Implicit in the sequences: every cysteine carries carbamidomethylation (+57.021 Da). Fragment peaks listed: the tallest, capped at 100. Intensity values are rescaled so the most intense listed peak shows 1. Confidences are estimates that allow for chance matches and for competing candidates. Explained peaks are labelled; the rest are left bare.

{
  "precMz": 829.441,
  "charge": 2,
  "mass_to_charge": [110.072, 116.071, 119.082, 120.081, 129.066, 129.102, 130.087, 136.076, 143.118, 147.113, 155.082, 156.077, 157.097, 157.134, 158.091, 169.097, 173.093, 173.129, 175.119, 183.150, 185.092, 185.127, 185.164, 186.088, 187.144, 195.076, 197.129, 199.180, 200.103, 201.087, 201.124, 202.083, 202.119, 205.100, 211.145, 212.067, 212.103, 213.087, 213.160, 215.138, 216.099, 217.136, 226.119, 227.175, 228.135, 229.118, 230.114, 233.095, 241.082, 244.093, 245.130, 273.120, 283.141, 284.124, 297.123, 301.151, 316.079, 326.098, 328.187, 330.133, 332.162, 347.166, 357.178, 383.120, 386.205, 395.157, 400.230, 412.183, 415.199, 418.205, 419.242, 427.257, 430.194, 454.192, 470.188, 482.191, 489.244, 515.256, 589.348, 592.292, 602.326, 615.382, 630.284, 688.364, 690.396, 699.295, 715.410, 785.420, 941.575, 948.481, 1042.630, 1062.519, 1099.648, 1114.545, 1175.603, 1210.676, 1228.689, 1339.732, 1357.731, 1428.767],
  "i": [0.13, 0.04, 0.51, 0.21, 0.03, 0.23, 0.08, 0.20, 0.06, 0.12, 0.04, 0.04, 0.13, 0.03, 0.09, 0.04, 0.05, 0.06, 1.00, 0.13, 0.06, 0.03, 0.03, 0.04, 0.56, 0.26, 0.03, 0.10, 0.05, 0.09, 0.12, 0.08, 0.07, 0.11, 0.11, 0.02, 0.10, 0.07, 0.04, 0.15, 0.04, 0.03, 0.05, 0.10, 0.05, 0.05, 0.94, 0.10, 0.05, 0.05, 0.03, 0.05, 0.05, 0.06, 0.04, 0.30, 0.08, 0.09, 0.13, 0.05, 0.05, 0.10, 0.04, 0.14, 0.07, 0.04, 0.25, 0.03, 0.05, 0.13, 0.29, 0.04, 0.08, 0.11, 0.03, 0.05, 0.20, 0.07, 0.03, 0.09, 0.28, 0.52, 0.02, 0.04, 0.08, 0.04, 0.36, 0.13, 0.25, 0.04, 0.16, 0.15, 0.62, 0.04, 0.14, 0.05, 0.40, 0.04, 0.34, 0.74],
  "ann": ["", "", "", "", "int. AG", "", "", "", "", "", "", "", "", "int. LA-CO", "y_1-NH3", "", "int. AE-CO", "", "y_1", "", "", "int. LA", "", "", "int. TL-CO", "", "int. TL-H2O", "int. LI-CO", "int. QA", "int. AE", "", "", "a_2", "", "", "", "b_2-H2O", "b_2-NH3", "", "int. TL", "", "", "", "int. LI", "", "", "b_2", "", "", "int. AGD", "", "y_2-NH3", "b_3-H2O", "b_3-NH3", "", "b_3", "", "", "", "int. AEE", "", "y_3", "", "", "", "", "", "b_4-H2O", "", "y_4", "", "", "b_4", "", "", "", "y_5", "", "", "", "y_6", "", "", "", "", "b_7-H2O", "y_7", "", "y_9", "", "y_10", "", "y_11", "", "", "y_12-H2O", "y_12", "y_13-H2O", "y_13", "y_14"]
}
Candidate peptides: {"TQAEEGTLIILAAGDR": "99%"}
Calculated monoisotopic mass: 1656.8683 Da
Bonds covered: 12 of 15
Measured neutral mass: 1656.867 Da

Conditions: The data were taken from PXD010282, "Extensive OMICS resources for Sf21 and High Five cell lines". Organisms in this study: Spodoptera frugiperda and Trichoplusia ni. Sample conditions: strain: Sf21; material: cells; extract: tryptic peptides, high pH reversed-phase prefractionated; method: MaxQuant Andromeda peak list, HCD FTMS. Digested with trypsin. Fragments with a clear isotope pattern were recalculated as singly charged ions.